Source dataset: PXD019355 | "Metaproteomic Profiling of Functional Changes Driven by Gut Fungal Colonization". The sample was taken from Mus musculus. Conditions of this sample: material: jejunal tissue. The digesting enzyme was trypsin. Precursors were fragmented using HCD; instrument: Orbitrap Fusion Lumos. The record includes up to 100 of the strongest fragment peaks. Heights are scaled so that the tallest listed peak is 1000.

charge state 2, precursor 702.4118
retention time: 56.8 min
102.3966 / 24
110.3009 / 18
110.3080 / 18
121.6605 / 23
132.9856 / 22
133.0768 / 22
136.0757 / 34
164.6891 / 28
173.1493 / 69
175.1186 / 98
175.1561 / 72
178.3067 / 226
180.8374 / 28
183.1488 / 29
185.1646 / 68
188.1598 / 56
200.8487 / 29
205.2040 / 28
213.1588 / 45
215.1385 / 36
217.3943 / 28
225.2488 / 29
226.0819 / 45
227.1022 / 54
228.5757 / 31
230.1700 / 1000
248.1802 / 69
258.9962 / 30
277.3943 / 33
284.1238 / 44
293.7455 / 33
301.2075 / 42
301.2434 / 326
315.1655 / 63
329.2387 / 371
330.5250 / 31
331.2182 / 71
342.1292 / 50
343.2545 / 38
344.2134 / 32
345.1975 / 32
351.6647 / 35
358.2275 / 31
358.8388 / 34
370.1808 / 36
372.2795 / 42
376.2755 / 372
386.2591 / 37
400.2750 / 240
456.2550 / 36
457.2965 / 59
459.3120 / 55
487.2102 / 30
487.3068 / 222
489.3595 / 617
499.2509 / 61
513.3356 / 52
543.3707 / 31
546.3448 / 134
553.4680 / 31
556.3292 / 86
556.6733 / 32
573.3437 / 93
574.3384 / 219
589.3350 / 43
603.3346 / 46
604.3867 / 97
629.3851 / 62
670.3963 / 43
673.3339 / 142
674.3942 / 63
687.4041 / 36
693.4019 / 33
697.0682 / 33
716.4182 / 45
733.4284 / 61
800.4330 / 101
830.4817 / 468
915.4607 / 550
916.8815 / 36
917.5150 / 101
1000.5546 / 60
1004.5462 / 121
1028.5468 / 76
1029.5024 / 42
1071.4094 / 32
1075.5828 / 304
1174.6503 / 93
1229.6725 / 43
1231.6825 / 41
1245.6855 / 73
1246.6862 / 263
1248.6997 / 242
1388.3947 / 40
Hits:
1. (tmt)-VASSPEDLK(tmt) (firm, 99%)
Mods: a TMT 6/10/11-plex tag on the N-terminus and a TMT 6/10/11-plex tag on K9 | Elemental formula: C56[13C]8H108N12[15N]2O20 | Calculated monoisotopic mass: 1402.8073 Da | Bonds covered: 8 of 8 | Protein's organism: Mus musculus
Fragment ions:
230.1700	tag ion
489.3595	y2
915.4607	b7
830.4817	y5
376.2755	y1
329.2387	b1
301.2434	a1
1075.5828	y8
400.2750	b2
487.3068	b3
574.3384	b4
546.3448	a4
1004.5462	y7
917.5150	y6
800.4330	b6
604.3867	y3
556.3292	b4-H2O
1028.5468	b8
733.4284	y4
1000.5546	a8
459.3120	a3
227.1022	PE internal
342.1292	PED internal
372.2795	a2
693.4019	p-H2O^2